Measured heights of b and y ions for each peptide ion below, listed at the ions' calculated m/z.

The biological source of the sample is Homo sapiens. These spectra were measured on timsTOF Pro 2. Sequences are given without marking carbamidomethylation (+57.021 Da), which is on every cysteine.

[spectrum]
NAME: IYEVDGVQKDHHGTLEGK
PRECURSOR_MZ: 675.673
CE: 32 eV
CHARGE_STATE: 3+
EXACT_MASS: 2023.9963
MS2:
(874.932, 100) y16++,
(956.463, 62) y17++,
(760.876, 46) y14++,
(406.197, 36) b3,
(277.155, 34) b2,
(703.363, 31) y13++,
(810.410, 27) y15++,
(333.177, 23) y3,
(993.475, 20) y9,
(604.330, 19) y6,
(741.389, 19) y7,
(739.855, 19) b13++,
(878.448, 19) y8,
(911.442, 18) b16++,
(561.289, 17) y10++,
(1121.570, 17) y10,
(574.285, 16) b10++,
(711.344, 16) b12++,
(939.953, 16) b17++,
(1147.563, 14) b10,
(1579.750, 14) b14,
(1249.628, 12) y11,
(505.266, 11) b4,
(674.852, 11) y12++,
(446.261, 11) y4,
(547.309, 9) y5,
(371.198, 6) y7++,
(677.314, 6) b6,
(620.293, 5) b5

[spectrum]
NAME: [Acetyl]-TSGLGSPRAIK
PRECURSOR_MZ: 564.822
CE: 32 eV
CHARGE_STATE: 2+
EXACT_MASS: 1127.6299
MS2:
(487.335, 100) y4,
(671.420, 80) y6,
(841.525, 73) y8,
(584.388, 57) y5,
(458.225, 50) b5,
(728.441, 42) y7

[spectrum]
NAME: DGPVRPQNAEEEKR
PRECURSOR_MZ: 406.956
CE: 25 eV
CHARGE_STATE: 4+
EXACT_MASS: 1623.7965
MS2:
(561.299, 100) y4,
(678.355, 79) y11++,
(263.143, 74) b5++,
(438.215, 71) y7++,
(345.674, 65) y5++,
(628.821, 63) y10++,
(550.770, 60) y9++,
(375.698, 60) b7++,
(303.214, 57) y2,
(622.331, 55) b6,
(432.257, 55) y3,
(525.278, 54) b5,
(875.422, 52) y7,
(690.342, 50) y5,
(369.177, 49) b4,
(468.238, 35) b9++,
(1003.480, 30) y8,
(1100.533, 26) y9,
(750.389, 14) b7,
(761.379, 14) y6

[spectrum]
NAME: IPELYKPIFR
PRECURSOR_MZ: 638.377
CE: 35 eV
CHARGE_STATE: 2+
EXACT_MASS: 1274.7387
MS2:
(532.324, 100) y4,
(823.482, 76) y6,
(660.419, 69) y5,
(936.567, 49) y7,
(1065.609, 42) y8,
(322.187, 38) y2,
(340.187, 36) b3,
(453.271, 34) b4,
(616.334, 33) b5,
(1101.634, 28) b9,
(744.429, 27) b6,
(1162.662, 18) y9